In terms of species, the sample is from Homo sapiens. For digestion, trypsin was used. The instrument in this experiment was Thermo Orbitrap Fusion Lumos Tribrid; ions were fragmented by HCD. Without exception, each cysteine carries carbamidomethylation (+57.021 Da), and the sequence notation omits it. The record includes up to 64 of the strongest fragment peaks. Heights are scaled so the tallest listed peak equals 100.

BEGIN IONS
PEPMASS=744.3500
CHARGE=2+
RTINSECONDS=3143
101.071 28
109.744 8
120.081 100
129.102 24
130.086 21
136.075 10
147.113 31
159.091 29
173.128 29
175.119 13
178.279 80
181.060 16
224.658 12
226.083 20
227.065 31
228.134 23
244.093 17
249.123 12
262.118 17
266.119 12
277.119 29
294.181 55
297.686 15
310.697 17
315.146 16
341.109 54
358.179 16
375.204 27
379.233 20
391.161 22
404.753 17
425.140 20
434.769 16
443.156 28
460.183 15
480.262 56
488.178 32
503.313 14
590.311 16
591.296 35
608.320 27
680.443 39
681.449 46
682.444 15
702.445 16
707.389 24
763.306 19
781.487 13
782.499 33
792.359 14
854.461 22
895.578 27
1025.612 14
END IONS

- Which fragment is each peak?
  147.113: y_1; 294.181: y_2; 480.262: y_3; 608.320: y_4; 707.389: y_5; 854.461: y_6; 244.093: b_2; 129.102: y_1-H2O; 130.086: y_1-NH3; 590.311: y_4-H2O; 591.296: y_4-NH3; 226.083: b_2-H2O; 227.065: b_2-NH3; 341.109: b_3-NH3; 488.178: b_4-NH3; 763.306: b_6-H2O; 101.071: a_1; 228.134: VQ internal; 249.123: FE-CO internal; 262.118: NF internal; 277.119: FE internal; 315.146: QW internal; 375.204: FVQ internal; 391.161: NFE internal; 120.081: immonium F; 159.091: immonium W

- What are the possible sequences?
  QDNFEFVQWFK
Certainty: 0.99
Alternative assignments: none